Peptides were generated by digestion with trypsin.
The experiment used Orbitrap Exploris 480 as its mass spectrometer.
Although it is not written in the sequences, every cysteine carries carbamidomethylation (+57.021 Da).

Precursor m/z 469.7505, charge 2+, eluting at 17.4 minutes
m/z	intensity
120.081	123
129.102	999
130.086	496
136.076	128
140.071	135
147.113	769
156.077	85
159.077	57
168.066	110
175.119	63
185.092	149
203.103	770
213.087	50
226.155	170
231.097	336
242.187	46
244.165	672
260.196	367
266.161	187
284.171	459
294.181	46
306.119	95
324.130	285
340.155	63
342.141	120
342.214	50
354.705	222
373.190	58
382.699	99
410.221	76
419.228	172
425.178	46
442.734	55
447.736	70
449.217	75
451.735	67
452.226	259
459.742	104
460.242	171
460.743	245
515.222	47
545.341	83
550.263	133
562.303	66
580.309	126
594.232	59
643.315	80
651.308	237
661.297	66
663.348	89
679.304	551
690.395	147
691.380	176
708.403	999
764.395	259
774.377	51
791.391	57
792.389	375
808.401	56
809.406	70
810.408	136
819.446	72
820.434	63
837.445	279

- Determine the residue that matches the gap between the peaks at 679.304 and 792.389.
  Subtraction gives 113.085, which matches the residue mass of leucine or isoleucine (L/I) (113.084).

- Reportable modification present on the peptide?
  The answer is no.

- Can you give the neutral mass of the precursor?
  937.486 Da [(m/z − 1.00728) × 2].

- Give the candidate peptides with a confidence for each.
  * TEYRELK	99%

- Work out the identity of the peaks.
  y1-H2O at 129.102; y1-NH3 at 130.086; imm(Y) at 136.076; y1 at 147.113; a2 at 203.103; b2-H2O at 213.087; b2 at 231.097; y2-H2O at 242.187; y2 at 260.196; b5²⁺ at 340.155; y5²⁺ at 354.705; y6-H2O²⁺ at 410.221; y6²⁺ at 419.228; EYR internal at 449.217; p-H2O²⁺ at 460.743; y4 at 545.341; b4 at 550.263; a5 at 651.308; b5-H2O at 661.297; b5 at 679.304; y5-H2O at 690.395; y5-NH3 at 691.380; y5 at 708.403; a6 at 764.395; b6-H2O at 774.377; b6 at 792.389; y6 at 837.445